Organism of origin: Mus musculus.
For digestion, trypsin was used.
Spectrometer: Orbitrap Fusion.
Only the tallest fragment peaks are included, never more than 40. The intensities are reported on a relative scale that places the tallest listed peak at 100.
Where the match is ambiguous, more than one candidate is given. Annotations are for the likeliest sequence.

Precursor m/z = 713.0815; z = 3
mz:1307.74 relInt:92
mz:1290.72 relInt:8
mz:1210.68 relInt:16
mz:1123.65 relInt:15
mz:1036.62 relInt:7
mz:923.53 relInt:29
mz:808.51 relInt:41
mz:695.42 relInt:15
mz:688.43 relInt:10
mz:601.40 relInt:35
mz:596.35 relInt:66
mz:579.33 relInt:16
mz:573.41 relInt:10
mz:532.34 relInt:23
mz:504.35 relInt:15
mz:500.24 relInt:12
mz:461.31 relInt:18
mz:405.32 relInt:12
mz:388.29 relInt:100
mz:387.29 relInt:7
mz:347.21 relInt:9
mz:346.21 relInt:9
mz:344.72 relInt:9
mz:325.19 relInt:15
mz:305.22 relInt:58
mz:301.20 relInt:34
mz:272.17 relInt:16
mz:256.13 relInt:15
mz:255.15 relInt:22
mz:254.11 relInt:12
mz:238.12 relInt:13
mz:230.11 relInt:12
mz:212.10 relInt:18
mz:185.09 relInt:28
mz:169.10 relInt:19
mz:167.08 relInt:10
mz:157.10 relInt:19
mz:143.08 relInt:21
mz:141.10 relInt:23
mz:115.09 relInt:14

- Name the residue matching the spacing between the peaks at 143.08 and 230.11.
  The spacing of 87.03 matches serine (S), whose residue mass is 87.03.

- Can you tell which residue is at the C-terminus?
  Arginine (R).

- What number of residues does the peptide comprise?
  Number of residues: 18.

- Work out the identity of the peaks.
  272.17  y2 +PR
596.35  y5 +PNL
695.42  y6 +V
808.51  y7 +L
923.53  y8 +D
1036.62  y9 +L
1123.65  y10 +S
1210.68  y11 +S
1307.74  y12 +P
143.08  b2 +AA
230.11  b3 +S
255.15  y2-NH3
579.33  y5-NH3
1290.72  y12-NH3
212.10  b3-H2O
115.09  a2
141.10  int(PA-CO)
157.10  int(SP-CO)
167.08  int(SP-H2O)
169.10  int(PA)
185.09  int(SP)
238.12  int(ASP-H2O)
256.13  int(ASP)
325.19  int(PNL)
500.24  int(PSSLD)
504.35  int(AK[+304.2071])
601.40  int(PAK[+304.2071])
688.43  int(SPAK[+304.2071])
305.22  cleaved tag

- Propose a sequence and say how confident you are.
  AASPAK[+304.2071]PSSLDLVPNLPR
Match confidence: confident, 99%

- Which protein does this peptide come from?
  Synaptopodin (Synpo, Q8CC35), residues 831 to 848.

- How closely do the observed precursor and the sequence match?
  By calculation the m/z is 713.0815, which means an error of 0.0 ppm.

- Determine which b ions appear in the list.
  b2 and b3.